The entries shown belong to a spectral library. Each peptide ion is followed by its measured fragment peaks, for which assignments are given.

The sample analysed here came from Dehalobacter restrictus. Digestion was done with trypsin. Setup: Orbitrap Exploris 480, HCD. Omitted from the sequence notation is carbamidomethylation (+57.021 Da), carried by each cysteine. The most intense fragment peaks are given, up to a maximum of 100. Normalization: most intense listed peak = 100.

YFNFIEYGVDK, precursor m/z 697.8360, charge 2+
- 110.071 (6)
- 120.081 (26) [imm(F)]
- 129.102 (9) [y1-H2O]
- 130.086 (4) [y1-NH3]
- 136.076 (51) [imm(Y)]
- 143.118 (8)
- 146.096 (2)
- 147.113 (9) [y1]
- 155.081 (2)
- 159.091 (2)
- 171.113 (3)
- 173.092 (3)
- 173.128 (2)
- 175.119 (5)
- 183.077 (4)
- 183.149 (5)
- 185.165 (6)
- 187.108 (2)
- 187.144 (2)
- 197.129 (2)
- 199.108 (2)
- 199.180 (2)
- 201.087 (2)
- 201.124 (3)
- 211.144 (3)
- 212.103 (4)
- 213.160 (6)
- 215.139 (3)
- 226.119 (2)
- 227.103 (16)
- 228.135 (2)
- 229.118 (2)
- 233.165 (2)
- 234.124 (5)
- 240.098 (2)
- 242.186 (2)
- 243.134 (4)
- 244.128 (2) [y2-H2O]
- 245.165 (4)
- 258.109 (5)
- 258.145 (2)
- 260.197 (18)
- 261.159 (3)
- 262.119 (7)
- 262.140 (6) [y2]
- 273.160 (2)
- 283.145 (27) [a2]
- 286.139 (2)
- 311.139 (8) [b2]
- 312.192 (2)
- 325.187 (7)
- 326.171 (2)
- 340.187 (17)
- 342.206 (2)
- 343.199 (2) [y3-H2O]
- 353.183 (2)
- 361.209 (2) [y3]
- 370.180 (3)
- 375.202 (3) [NFI internal]
- 418.230 (9) [y4]
- 421.208 (2)
- 425.182 (5) [b3]
- 435.188 (2) [YGVD internal]
- 439.255 (9)
- 441.256 (2)
- 442.280 (2)
- 449.204 (2) [EYGV internal]
- 450.273 (2)
- 468.282 (4)
- 486.292 (100)
- 504.247 (3) [NFIE internal]
- 521.278 (2)
- 524.344 (3)
- 552.339 (5)
- 581.293 (11) [y5]
- 599.377 (5)
- 646.326 (3)
- 650.321 (2)
- 692.325 (3) [y6-H2O]
- 710.335 (11) [y6]
- 712.435 (2)
- 733.376 (2)
- 747.374 (4)
- 763.404 (3)
- 776.371 (2)
- 814.433 (2)
- 823.419 (11) [y7]
- 846.456 (2)
- 878.429 (4)
- 933.457 (2)
- 955.558 (5)
- 961.499 (7)
- 970.490 (7) [y8]
- 1004.462 (3)
- 1020.492 (2)
- 1025.497 (7)
- 1067.501 (2) [y9-NH3]
- 1084.528 (11) [y9]
- 1121.536 (3)
- 1231.599 (2) [y10]
Match confidence: confident, 99%

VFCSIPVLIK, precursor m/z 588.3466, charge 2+
- 116.016 (2)
- 120.076 (2)
- 120.081 (100) [imm(F)]
- 129.102 (11) [y1-H2O]
- 130.086 (6) [y1-NH3]
- 133.043 (30) [imm(C(cam))]
- 136.076 (4)
- 141.102 (9)
- 147.113 (15) [y1]
- 165.102 (17)
- 169.097 (12)
- 169.133 (5) [PV-CO internal]
- 180.102 (2)
- 185.165 (3) [VL-CO internal]
- 191.118 (2)
- 197.129 (15) [PV internal]
- 199.181 (13)
- 213.161 (2) [VL internal]
- 218.150 (2)
- 219.149 (80) [a2]
- 220.075 (4) [CS-CO internal]
- 227.175 (5)
- 230.060 (4) [CS-H2O internal]
- 244.166 (2)
- 247.144 (24) [b2]
- 248.070 (9) [CS internal]
- 260.198 (10) [y2]
- 261.156 (5)
- 267.116 (4)
- 277.086 (2)
- 280.112 (4) [FC-CO internal]
- 282.181 (6)
- 285.205 (3) [y5^2]
- 291.080 (3)
- 295.112 (2)
- 304.130 (3)
- 308.107 (8) [FC internal]
- 310.213 (38) [IPV internal]
- 331.235 (2)
- 343.144 (14) [CSI-H2O internal]
- 361.154 (10) [CSI internal]
- 373.281 (16) [y3]
- 377.127 (3) [FCS-H2O internal]
- 379.234 (4)
- 385.187 (5)
- 390.170 (5)
- 395.138 (3) [FCS internal]
- 395.301 (8)
- 397.245 (4) [SIPV internal]
- 403.200 (2)
- 407.175 (7) [b3]
- 423.297 (19) [IPVL internal]
- 430.301 (2)
- 443.259 (2)
- 456.274 (3) [y8-H2O^2]
- 458.173 (2)
- 458.209 (2) [CSIP internal]
- 461.272 (8)
- 463.219 (2)
- 465.278 (4) [y8^2]
- 472.349 (4) [y4]
- 476.196 (2) [b4-H2O]
- 480.226 (2)
- 482.333 (2)
- 490.212 (4)
- 492.317 (8)
- 499.798 (2)
- 503.253 (2)
- 510.330 (5)
- 536.380 (2)
- 539.264 (4)
- 556.344 (2)
- 557.273 (6)
- 560.339 (6)
- 562.286 (3)
- 569.402 (93) [y5]
- 605.403 (2)
- 607.303 (5)
- 652.347 (6)
- 670.359 (5)
- 673.424 (4)
- 682.486 (13) [y6]
- 720.382 (3)
- 744.390 (2)
- 765.431 (3)
- 769.518 (43) [y7]
- 784.450 (2)
- 802.466 (5)
- 820.525 (2)
- 822.478 (3)
- 883.451 (5)
- 885.503 (6)
- 892.511 (2)
- 893.515 (2)
- 911.544 (2) [y8-H2O]
- 912.529 (3) [y8-NH3]
- 929.548 (56) [y8]
- 949.501 (8)
- 1005.598 (2)
- 1076.619 (7) [y9]
Match confidence: confident, 99%

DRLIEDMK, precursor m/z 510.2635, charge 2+
- 110.071 (2)
- 120.081 (1)
- 129.102 (27) [y1-H2O]
- 130.086 (17) [y1-NH3]
- 136.076 (2)
- 147.113 (34) [y1]
- 175.119 (2)
- 245.077 (1) [ED internal]
- 255.109 (6) [b2-NH3]
- 260.143 (4) [y2-H2O]
- 261.127 (2) [y2-NH3]
- 272.136 (4) [b2]
- 278.153 (41) [y2]
- 322.187 (2)
- 368.192 (5) [b3-NH3]
- 385.219 (3) [b3]
- 393.180 (3) [y3]
- 452.749 (6) [y7^2]
- 470.308 (2) [a4]
- 498.303 (6) [b4]
- 501.258 (2) [precursor-H2O^2]
- 501.752 (2) [precursor-NH3^2]
- 522.222 (1) [y4]
- 555.363 (1)
- 599.351 (2) [a5]
- 605.268 (2)
- 610.316 (1) [b5-NH3]
- 627.346 (22) [b5]
- 635.305 (1) [y5]
- 644.372 (2)
- 670.388 (9)
- 724.361 (2) [b6-H2O]
- 725.346 (3) [b6-NH3]
- 742.309 (2)
- 742.372 (100) [b6]
- 748.392 (2) [y6]
- 758.388 (1)
- 845.414 (3) [a7]
- 873.413 (9) [b7]
- 890.441 (2)
- 891.425 (3)
Match confidence: confident, 99%

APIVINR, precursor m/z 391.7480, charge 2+
- 110.071 (13)
- 112.087 (2) [imm(R-NH3)]
- 113.071 (1)
- 115.087 (1)
- 116.071 (2)
- 120.081 (12)
- 126.055 (3)
- 129.102 (14)
- 130.050 (3)
- 130.086 (7)
- 136.076 (19)
- 141.102 (29) [a2]
- 143.118 (1)
- 147.113 (9)
- 149.023 (8)
- 154.050 (2)
- 157.134 (2)
- 158.092 (4) [y1-NH3]
- 166.053 (11)
- 169.097 (28) [b2]
- 171.077 (3)
- 173.092 (4)
- 173.129 (5)
- 175.119 (23) [y1]
- 181.061 (1)
- 183.149 (39) [PI-CO internal]
- 185.165 (12) [IV-CO internal]
- 186.124 (2)
- 189.087 (6)
- 195.088 (1)
- 199.181 (7)
- 201.124 (2)
- 211.144 (16) [PI internal]
- 213.160 (5) [IV internal]
- 215.139 (3)
- 217.083 (2)
- 217.135 (1)
- 226.119 (2)
- 227.176 (3)
- 228.135 (1) [IN internal]
- 229.118 (1)
- 229.130 (1)
- 235.145 (2)
- 237.123 (10)
- 238.156 (1)
- 243.135 (1)
- 244.166 (4)
- 245.130 (2)
- 249.163 (1)
- 255.110 (2)
- 258.145 (2)
- 263.140 (1)
- 267.117 (2)
- 272.136 (7) [y2-NH3]
- 272.172 (2)
- 279.137 (3)
- 282.182 (4) [b3]
- 283.145 (2)
- 289.162 (4) [y2]
- 293.140 (2)
- 301.188 (3)
- 305.161 (1)
- 310.212 (3) [PIV internal]
- 322.187 (4)
- 345.225 (2)
- 349.684 (2)
- 356.229 (22) [y6^2]
- 368.193 (1)
- 369.262 (3)
- 381.250 (1) [b4]
- 385.220 (4) [y3-NH3]
- 386.210 (2)
- 386.287 (2)
- 389.240 (2)
- 402.246 (32) [y3]
- 403.212 (1)
- 435.269 (2)
- 469.255 (2)
- 469.326 (1)
- 473.286 (5)
- 484.286 (2) [y4-NH3]
- 492.256 (3)
- 497.319 (9)
- 501.314 (100) [y4]
- 564.313 (5)
- 565.317 (7)
- 582.410 (4)
- 585.273 (7)
- 597.372 (2) [y5-NH3]
- 599.375 (3)
- 607.284 (3)
- 610.405 (4)
- 614.398 (72) [y5]
- 620.352 (3)
- 624.385 (1)
- 653.447 (2)
- 681.439 (2)
- 698.357 (6)
- 711.451 (12) [y6]
- 811.442 (2)
Match confidence: confident, 99%

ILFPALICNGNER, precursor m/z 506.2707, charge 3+
- 112.087 (3) [imm(R-NH3)]
- 116.016 (5)
- 120.081 (62) [imm(F)]
- 120.086 (4)
- 129.102 (12)
- 133.043 (30) [imm(C(cam))]
- 141.102 (12) [PA-CO internal]
- 144.012 (3)
- 147.112 (5)
- 155.118 (4)
- 158.092 (3) [y1-NH3]
- 169.097 (32) [PA internal]
- 171.150 (8)
- 173.128 (9)
- 175.119 (27) [y1]
- 177.102 (2)
- 186.124 (7)
- 199.181 (50) [a2]
- 200.139 (3)
- 201.123 (6)
- 203.122 (12)
- 215.139 (3)
- 217.134 (7) [FP-CO internal]
- 227.176 (39) [b2]
- 231.116 (11)
- 233.165 (5) [LF-CO internal]
- 245.130 (9) [FP internal]
- 253.191 (2)
- 254.187 (3)
- 255.146 (21)
- 258.055 (3)
- 261.161 (3) [LF internal]
- 262.154 (3)
- 272.172 (19)
- 275.082 (4) [CN internal]
- 282.181 (43) [PAL internal]
- 296.197 (3)
- 304.163 (4) [y2]
- 316.166 (19) [FPA internal]
- 329.222 (5)
- 340.260 (2)
- 366.148 (3) [y6-H2O^2]
- 366.640 (4) [y6-NH3^2]
- 367.270 (11)
- 371.241 (26)
- 374.244 (5) [b3]
- 375.154 (3) [y6^2]
- 386.208 (3)
- 395.265 (26) [PALI internal]
- 401.253 (9)
- 406.690 (3)
- 418.204 (5) [y3]
- 429.249 (13) [LFPA internal]
- 442.307 (3)
- 471.296 (5) [b4]
- 472.288 (6)
- 475.225 (32) [y4]
- 497.310 (3)
- 502.280 (72)
- 502.328 (2)
- 508.349 (22)
- 514.336 (11) [a5]
- 542.333 (32) [b5]
- 548.274 (3)
- 555.216 (3)
- 572.236 (10)
- 572.286 (7) [y10^2]
- 576.265 (5)
- 585.371 (7)
- 589.268 (57) [y5]
- 600.236 (4)
- 601.349 (63)
- 610.396 (4)
- 613.354 (5)
- 627.421 (8) [a6]
- 641.266 (3)
- 655.418 (17) [b6]
- 670.376 (19)
- 698.452 (3)
- 700.416 (15)
- 704.362 (3)
- 714.261 (2)
- 731.284 (4) [y6-H2O]
- 732.272 (23) [y6-NH3]
- 749.299 (100) [y6]
- 785.487 (21)
- 789.451 (7)
- 799.433 (3)
- 817.444 (29)
- 845.360 (4) [y7-NH3]
- 862.383 (28) [y7]
- 888.518 (4)
- 916.516 (16)
- 932.528 (3)
- 958.443 (2) [y8-NH3]
- 975.464 (15) [y8]
- 1015.571 (3)
- 1029.477 (3) [y9-NH3]
- 1046.504 (16) [y9]
- 1143.557 (3) [y10]
Match confidence: confident, 99%